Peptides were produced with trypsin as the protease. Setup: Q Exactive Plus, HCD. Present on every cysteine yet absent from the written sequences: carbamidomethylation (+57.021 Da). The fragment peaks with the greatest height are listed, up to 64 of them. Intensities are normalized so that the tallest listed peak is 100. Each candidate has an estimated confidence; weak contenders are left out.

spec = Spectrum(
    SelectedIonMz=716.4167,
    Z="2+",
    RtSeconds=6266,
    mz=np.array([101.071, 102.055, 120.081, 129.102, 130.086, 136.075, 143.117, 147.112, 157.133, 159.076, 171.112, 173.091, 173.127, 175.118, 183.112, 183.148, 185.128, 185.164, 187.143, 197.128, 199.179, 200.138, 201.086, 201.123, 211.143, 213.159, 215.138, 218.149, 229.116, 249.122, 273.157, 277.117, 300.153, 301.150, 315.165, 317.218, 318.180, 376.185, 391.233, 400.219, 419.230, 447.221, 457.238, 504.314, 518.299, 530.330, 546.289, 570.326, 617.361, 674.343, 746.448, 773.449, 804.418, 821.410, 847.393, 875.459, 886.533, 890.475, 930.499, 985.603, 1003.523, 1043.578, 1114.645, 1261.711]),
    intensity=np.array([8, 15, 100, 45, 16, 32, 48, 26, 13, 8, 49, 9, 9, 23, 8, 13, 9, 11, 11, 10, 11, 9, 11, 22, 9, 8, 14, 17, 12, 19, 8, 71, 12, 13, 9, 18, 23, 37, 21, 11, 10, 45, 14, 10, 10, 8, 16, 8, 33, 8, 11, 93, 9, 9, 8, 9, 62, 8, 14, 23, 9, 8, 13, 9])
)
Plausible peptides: {"AVFEVLGVSNVVAK": "99%"}
Formula: C66H110N16O19 | Monoisotopic mass: 1430.8133 Da | Matched intensity: 71% | Bonds covered: 10 of 13 | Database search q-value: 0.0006
Fragment ions:
mz,ion
102.055,imm. E
120.081,imm. F
129.102,y1-H2O
130.086,y1-NH3
143.117,a2
147.112,y1
171.112,b2
185.164,int(VL-CO)
200.138,y2-H2O
201.123,y2-NH3
213.159,int(VL)
218.149,y2
229.116,int(EV)
249.122,int(FE-CO)
277.117,int(FE)
301.150,int(VSN)
317.218,y3
318.180,b3
376.185,int(VFE)
400.219,int(VSNV)
419.230,a4
447.221,b4
518.299,a5
530.330,y5
546.289,b5
617.361,y6
773.449,y8
886.533,y9
985.603,y10
1114.645,y11
1261.711,y12